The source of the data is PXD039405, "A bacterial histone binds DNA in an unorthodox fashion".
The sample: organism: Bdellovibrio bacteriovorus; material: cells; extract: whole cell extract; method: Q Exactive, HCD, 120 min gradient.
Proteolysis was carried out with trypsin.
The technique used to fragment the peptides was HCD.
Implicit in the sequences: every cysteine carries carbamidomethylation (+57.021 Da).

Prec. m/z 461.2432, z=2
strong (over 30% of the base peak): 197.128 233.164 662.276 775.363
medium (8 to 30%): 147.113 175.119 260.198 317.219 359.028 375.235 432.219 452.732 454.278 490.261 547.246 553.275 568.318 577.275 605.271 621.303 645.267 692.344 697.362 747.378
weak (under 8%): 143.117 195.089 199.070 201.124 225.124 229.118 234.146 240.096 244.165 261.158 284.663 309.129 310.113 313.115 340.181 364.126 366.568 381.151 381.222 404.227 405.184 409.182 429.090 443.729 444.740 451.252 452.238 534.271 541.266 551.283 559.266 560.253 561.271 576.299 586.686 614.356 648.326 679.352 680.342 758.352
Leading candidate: [Gln->pyro-Glu]-QLENHGLK
Est. probability: 99%
Competing matches: nothing close
Modified residues: cyclisation to pyroglutamate on the N-terminus
Formula: C40H64N12O13
Theoretical neutral mass: 920.4716 Da
Mass error: +0.3 ppm
Taxon: Bdellovibrio bacteriovorus
Residues the ladder does not order: Q1-L2
Assignments:
a2: 197.128
b7: 775.363
y1: 147.113
y3: 317.219
y5: 568.318
y4: 454.278
parent-17^2+: 452.732
b5: 605.271
y6: 697.362
b6-17: 645.267
a7: 747.378
y2: 260.198
a5: 577.275
b2: 225.124
y6-18^2+: 340.181
y6-18: 679.352
b7-17: 758.352
y6-17: 680.342
parent-18^2+: 452.238
int. ENH: 381.151
int. NHG: 309.129
y5^2+: 284.663